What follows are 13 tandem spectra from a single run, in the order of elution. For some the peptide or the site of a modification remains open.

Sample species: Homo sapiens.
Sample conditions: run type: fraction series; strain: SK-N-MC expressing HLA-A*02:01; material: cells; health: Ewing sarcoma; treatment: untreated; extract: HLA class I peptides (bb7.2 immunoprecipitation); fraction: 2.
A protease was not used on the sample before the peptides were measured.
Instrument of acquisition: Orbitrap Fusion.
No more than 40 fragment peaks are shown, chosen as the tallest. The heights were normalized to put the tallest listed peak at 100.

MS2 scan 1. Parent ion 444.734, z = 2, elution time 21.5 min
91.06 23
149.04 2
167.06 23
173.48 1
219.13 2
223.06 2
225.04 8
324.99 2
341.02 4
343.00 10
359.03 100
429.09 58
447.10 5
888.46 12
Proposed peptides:
#1 KM(+15.99)GHTVTV | 60%
Neutral mass: 887.453 Da
Assignments:
- 219.13: y2
- 888.46: prec

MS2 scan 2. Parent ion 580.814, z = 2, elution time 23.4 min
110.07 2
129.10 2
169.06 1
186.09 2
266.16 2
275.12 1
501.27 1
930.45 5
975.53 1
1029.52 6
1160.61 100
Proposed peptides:
#1 GQNDIHHKVL | 90%
Chemical formula: C50H81N17O15
Monoisotopic mass: 1159.6098 Da
Species: Homo sapiens
Neutral mass: 1159.613 Da
Assignments:
- 110.07: immonium H
- 169.06: b2-NH3
- 186.09: b2
- 930.45: b8
- 975.53: y8
- 1029.52: b9
- 1160.61: prec

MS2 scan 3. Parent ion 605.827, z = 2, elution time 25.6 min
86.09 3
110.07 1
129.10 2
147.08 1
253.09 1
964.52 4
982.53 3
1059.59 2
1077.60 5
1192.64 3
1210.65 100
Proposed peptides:
#1 LDIDHNKKID | 90%
Chemical formula: C52H87N15O18
Monoisotopic mass: 1209.6354 Da
Species: Homo sapiens
Neutral mass: 1209.639 Da
Assignments:
- 86.09: immonium L/I
- 110.07: immonium H
- 964.52: b8
- 982.53: y8
- 1059.59: b9-H2O
- 1077.60: b9

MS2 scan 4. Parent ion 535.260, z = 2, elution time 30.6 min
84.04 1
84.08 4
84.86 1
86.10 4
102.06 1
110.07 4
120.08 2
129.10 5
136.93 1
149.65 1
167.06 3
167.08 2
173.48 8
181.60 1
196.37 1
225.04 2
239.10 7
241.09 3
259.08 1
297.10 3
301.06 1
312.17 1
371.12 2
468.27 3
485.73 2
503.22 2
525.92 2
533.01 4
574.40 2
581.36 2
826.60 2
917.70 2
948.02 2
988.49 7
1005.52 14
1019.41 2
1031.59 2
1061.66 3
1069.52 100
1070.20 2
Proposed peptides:
#1 (-17.03)-QM(+15.99)ETIRHGV | 90%
Chemical formula: C44H72N14O15S
Monoisotopic mass: 1068.5022 Da
Species: Homo sapiens
Neutral mass: 1068.505 Da
Assignments:
- 84.04: a1
- 86.10: immonium L/I
- 102.06: immonium E
- 110.07: immonium H
- 259.08: b2
- 312.17: y3
- 468.27: y4
- 581.36: y5

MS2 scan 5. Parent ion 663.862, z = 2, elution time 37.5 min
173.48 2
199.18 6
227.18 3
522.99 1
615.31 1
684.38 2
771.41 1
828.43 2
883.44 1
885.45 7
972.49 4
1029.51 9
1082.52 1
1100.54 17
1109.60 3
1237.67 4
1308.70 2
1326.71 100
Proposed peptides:
#1 LLAGSGGSGPRGVQA | 99%
Chemical formula: C55H95N19O19
Monoisotopic mass: 1325.7052 Da
Species: Homo sapiens
Neutral mass: 1325.709 Da
Assignments:
- 199.18: a2
- 227.18: b2
- 684.38: y7
- 771.41: y8
- 828.43: y9
- 885.45: y10
- 972.49: y11
- 1029.51: y12
- 1100.54: y13
- 1109.60: b13
- 1237.67: b14
- 1326.71: prec

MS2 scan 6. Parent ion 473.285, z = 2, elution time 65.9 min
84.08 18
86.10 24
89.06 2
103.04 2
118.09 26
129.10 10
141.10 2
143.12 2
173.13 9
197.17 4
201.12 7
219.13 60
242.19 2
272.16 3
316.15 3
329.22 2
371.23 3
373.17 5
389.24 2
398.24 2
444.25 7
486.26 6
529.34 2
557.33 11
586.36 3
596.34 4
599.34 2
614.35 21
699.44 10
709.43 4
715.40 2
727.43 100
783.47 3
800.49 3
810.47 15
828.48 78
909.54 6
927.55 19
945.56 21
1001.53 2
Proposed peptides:
#1 KLSDIGITV | 99%
Chemical formula: C42H76N10O14
Monoisotopic mass: 944.5542 Da
Species: Homo sapiens
Neutral mass: 944.555 Da
Assignments:
- 84.08: immonium K-NH3
- 86.10: immonium L/I
- 118.09: y1
- 201.12: y2-H2O
- 219.13: y2
- 242.19: b2
- 272.16: internal GIT
- 316.15: internal LSD
- 329.22: b3
- 371.23: y4-H2O
- 373.17: internal SDIG
- 389.24: y4
- 444.25: b4
- 529.34: a5
- 557.33: b5
- 586.36: a6
- 596.34: b6-H2O
- 599.34: y6-H2O
- 614.35: b6
- 699.44: a7
- 709.43: b7-H2O
- 727.43: b7
- 800.49: a8
- 810.47: b8-H2O
- 828.48: b8
- 945.56: prec

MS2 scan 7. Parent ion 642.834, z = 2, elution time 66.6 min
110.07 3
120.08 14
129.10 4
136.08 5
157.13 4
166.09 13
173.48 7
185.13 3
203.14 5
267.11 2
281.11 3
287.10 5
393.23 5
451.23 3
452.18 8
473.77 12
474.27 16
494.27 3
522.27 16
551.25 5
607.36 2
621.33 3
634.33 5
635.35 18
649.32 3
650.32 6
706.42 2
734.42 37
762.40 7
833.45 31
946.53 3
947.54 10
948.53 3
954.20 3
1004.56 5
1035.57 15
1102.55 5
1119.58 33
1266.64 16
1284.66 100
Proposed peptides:
#1 ALAHEIVVNGDF | 99%
Chemical formula: C58H89N15O18
Monoisotopic mass: 1283.6510 Da
Species: Homo sapiens
Neutral mass: 1283.653 Da
Assignments:
- 110.07: immonium H
- 120.08: immonium F
- 157.13: a2
- 166.09: y1
- 185.13: b2
- 267.11: internal HE
- 281.11: y2
- 287.10: internal NGD
- 393.23: b4
- 451.23: internal LAHE
- 452.18: y4
- 474.27: b9^2
- 494.27: b10-NH3^2
- 522.27: b5
- 551.25: y5
- 607.36: a6
- 634.33: prec-NH3^2
- 635.35: b6
- 650.32: y6
- 706.42: a7
- 734.42: b7
- 947.54: b9
- 1004.56: b10
- 1102.55: b11-NH3
- 1119.58: b11
- 1284.66: prec

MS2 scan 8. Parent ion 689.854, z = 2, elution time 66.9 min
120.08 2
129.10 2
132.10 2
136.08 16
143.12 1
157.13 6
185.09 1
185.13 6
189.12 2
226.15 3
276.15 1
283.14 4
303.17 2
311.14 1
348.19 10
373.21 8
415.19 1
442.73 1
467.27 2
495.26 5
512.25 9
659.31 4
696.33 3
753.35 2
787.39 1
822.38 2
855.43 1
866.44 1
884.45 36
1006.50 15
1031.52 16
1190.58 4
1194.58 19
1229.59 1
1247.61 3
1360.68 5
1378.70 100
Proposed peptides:
#1 ALYFPKNGDPSGL | 99%
Chemical formula: C64H95N15O19
Monoisotopic mass: 1377.6929 Da
Species: Homo sapiens
Neutral mass: 1377.693 Da
Assignments:
- 120.08: immonium F
- 132.10: y1
- 136.08: immonium Y
- 157.13: a2
- 185.09: internal PS
- 185.13: b2
- 189.12: y2
- 226.15: internal PK
- 276.15: y3
- 283.14: internal YF-CO
- 311.14: internal YF
- 348.19: b3
- 373.21: y4
- 415.19: internal KNGD
- 442.73: y9^2
- 467.27: a4
- 495.26: b4
- 512.25: internal PKNGD
- 787.39: y8
- 866.44: y9-H2O
- 884.45: y9
- 1006.50: b9
- 1031.52: y10
- 1190.58: b11
- 1194.58: y11
- 1229.59: b12-H2O
- 1247.61: b12
- 1378.70: prec

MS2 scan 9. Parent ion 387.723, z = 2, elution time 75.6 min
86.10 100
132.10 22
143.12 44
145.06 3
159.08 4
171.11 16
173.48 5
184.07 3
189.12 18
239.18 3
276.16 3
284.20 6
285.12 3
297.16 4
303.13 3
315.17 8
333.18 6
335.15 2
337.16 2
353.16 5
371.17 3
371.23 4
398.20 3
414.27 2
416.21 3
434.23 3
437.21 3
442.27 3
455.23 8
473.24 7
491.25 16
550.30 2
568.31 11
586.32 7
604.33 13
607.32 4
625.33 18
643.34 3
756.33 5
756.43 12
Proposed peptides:
#1 GLLGTGSGL | 99%
Chemical formula: C33H59N9O12
Monoisotopic mass: 773.4283 Da
Species: Homo sapiens
Neutral mass: 773.431 Da
Assignments:
- 86.10: immonium L/I
- 132.10: y1
- 143.12: a2
- 145.06: internal GS
- 159.08: internal GT
- 171.11: b2
- 189.12: y2
- 276.16: y3
- 284.20: b3
- 303.13: internal GTGS
- 315.17: y4-H2O
- 333.18: y4
- 414.27: a5
- 416.21: y5-H2O
- 434.23: y5
- 442.27: b5
- 473.24: y6-H2O
- 491.25: y6
- 568.31: b7-H2O
- 586.32: b7
- 604.33: y7
- 625.33: b8-H2O
- 643.34: b8

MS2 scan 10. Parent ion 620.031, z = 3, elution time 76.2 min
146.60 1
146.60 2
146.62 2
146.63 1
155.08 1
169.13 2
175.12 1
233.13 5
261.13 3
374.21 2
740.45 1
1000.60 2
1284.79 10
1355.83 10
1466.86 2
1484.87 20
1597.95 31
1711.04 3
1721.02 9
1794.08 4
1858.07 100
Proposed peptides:
#1 M(+15.99)LLEAPGIFLLGQRKR | 90%
Chemical formula: C84H144N24O21S
Monoisotopic mass: 1857.0659 Da
Species: Homo sapiens
Neutral mass: 1857.071 Da
Assignments:
- 155.08: internal PG
- 175.12: y1
- 233.13: a2
- 261.13: b2
- 374.21: b3
- 740.45: y6-NH3
- 1000.60: y8-NH3
- 1284.79: y11
- 1355.83: y12
- 1466.86: y13-H2O
- 1484.87: y13
- 1597.95: y14
- 1711.04: y15
- 1858.07: prec

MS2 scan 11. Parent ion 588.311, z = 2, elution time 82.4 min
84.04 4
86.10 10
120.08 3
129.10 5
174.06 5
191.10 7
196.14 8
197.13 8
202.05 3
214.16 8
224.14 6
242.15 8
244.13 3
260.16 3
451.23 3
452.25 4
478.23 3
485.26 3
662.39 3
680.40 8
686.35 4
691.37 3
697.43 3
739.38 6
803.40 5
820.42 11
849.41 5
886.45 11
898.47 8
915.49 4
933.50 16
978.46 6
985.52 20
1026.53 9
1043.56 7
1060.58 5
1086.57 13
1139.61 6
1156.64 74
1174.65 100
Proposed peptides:
#1 HM(+15.99)VLLEFVTA | 90%
Chemical formula: C54H86N12O15S
Monoisotopic mass: 1174.6056 Da
Species: Aequorea victoria
Neutral mass: 1174.607 Da
Assignments:
- 84.04: immonium E-H2O
- 86.10: immonium L/I
- 120.08: immonium F
- 191.10: y2
- 739.38: b6
- 886.45: b7
- 985.52: b8
- 1086.57: b9

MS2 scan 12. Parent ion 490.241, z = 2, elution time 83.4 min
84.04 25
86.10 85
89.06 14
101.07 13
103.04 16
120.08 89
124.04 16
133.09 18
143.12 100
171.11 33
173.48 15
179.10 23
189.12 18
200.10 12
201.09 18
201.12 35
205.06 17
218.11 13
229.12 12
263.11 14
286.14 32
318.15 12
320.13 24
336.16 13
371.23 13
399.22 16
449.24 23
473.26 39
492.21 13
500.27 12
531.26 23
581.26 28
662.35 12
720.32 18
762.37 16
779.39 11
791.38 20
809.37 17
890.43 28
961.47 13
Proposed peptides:
#1 GIDITDFQA | 99%
Chemical formula: C43H66N10O16
Monoisotopic mass: 978.4658 Da
Species: Homo sapiens
Neutral mass: 978.467 Da
Assignments:
- 84.04: immonium Q-NH3
- 86.10: immonium L/I
- 101.07: immonium Q
- 120.08: immonium F
- 143.12: a2
- 171.11: b2
- 200.10: y2-H2O
- 201.09: y2-NH3
- 201.12: internal ID-CO
- 218.11: y2
- 229.12: internal ID
- 286.14: b3
- 371.23: a4
- 399.22: b4
- 492.21: internal TDFQ
- 500.27: b5
- 581.26: y5
- 762.37: b7
- 809.37: y7
- 890.43: b8

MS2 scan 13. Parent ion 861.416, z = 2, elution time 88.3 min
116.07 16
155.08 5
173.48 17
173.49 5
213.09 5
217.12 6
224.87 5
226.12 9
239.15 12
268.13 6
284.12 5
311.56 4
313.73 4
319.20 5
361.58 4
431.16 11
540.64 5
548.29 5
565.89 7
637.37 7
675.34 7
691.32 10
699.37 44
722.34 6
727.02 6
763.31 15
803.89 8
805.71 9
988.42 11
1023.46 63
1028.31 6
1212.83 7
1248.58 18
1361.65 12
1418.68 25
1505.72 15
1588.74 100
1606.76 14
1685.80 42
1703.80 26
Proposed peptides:
#1 FLPDAM(+15.99)FGQPGALGSTP | 90%
Chemical formula: C78H116N18O24S
Monoisotopic mass: 1720.8131 Da
Species: Homo sapiens
Neutral mass: 1720.817 Da
Assignments:
- 116.07: y1
- 155.08: internal PG
- 213.09: internal PD
- 217.12: y2
- 226.12: internal QP
- 284.12: internal PDA
- 431.16: internal PDAM(+15.99)
- 691.32: b6
- 699.37: y8
- 1023.46: b9
- 1248.58: b12
- 1361.65: b13
- 1418.68: b14
- 1505.72: b15
- 1588.74: b16-H2O
- 1606.76: b16